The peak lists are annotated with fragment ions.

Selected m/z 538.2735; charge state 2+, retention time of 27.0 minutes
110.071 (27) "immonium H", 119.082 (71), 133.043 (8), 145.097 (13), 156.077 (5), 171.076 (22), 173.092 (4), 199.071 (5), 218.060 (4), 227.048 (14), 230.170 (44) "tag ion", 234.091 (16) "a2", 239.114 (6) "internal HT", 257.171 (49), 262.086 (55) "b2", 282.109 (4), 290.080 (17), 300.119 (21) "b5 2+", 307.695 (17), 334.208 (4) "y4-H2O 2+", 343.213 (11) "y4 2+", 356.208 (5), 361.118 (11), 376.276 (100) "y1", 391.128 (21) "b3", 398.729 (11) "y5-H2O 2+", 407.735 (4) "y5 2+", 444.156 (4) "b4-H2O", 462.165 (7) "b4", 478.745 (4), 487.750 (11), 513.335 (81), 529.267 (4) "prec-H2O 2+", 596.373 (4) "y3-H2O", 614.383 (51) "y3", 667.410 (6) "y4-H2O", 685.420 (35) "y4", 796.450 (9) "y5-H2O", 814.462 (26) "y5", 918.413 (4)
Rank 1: M[+15.9949]NEAHTK[+229.1629]
Match probability: 0.75

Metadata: Sample organism: Homo sapiens. The proteins were cleaved with trypsin. The experiment used HCD for fragmentation.